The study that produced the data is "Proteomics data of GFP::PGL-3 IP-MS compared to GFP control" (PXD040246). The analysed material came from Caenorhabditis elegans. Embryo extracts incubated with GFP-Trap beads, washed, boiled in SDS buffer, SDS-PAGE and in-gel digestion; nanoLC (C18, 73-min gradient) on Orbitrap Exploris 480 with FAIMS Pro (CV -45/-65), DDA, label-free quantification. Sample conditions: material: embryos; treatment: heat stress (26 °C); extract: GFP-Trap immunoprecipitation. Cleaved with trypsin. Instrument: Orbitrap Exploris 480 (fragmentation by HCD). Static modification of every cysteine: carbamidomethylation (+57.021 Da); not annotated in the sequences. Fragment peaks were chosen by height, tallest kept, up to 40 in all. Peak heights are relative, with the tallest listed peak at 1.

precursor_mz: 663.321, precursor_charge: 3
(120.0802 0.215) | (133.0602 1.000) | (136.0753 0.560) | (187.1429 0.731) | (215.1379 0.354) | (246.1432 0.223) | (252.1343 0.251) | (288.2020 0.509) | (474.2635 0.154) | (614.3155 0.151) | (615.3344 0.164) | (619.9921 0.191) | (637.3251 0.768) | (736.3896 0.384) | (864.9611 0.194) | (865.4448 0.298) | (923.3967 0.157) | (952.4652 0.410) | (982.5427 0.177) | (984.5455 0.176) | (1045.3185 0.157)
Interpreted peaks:
m/z 136.0753: imm Y
m/z 187.1429: a2
m/z 215.1379: b2
m/z 288.2020: y2
m/z 474.2635: y4
m/z 637.3251: y5
m/z 736.3896: y6
m/z 865.4448: y7
m/z 923.3967: b8
m/z 952.4652: y8
Proposed sequence: LTDEATEYISEVYADIR (99%)
Mods: none | Chemical formula: C87H134N20O33 | Calculated monoisotopic mass: 1986.9422 Da | Cleavages seen: 8 of 16 | Protein match: DNA replication licensing factor MCM3 (mcm-3, Q9XVR7) | Residues: 579-595 | Organism: Caenorhabditis elegans | Neutral mass: 1986.941 Da